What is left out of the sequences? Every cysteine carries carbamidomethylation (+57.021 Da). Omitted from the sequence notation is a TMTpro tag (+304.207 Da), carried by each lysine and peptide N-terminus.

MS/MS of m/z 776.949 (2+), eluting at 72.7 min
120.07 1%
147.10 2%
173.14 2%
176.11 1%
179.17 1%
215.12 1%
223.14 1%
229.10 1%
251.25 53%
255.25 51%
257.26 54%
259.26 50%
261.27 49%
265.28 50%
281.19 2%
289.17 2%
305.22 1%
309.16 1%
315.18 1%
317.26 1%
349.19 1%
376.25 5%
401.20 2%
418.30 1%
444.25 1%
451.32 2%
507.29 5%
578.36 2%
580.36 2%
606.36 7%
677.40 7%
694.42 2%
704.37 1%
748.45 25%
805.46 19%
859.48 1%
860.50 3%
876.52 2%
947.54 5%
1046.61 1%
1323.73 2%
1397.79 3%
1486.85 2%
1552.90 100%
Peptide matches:
- AMVAQPAEK (99%)
Calculated monoisotopic mass: 1551.8940 Da | Intensity explained: 35% | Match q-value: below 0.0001 | Protein: Niban apoptosis regulator 1 (Niban1, G3H9S0) | Organism: Cricetulus griseus | Residues whose order the peaks leave open: P6-A7
Assigned peaks: y1 at 451.32, y2 at 580.36, y4 at 748.45, y5 at 876.52, y6 at 947.54, y7 at 1046.61, b1 at 376.25, b2 at 507.29, b3 at 606.36, b4 at 677.40, b5 at 805.46, y5-NH3 at 859.48, a3 at 578.36, p at 1552.90

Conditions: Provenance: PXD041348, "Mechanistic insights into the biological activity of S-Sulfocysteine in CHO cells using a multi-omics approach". The sample analysed here came from Cricetulus griseus. Sample details: run type: fraction series; strain: CHO-K1 GS; material: cells; extract: tryptic peptides, high pH reversed-phase fraction; fraction: fraction 3. Proteolysis: trypsin. Which instrument? timsTOF Pro.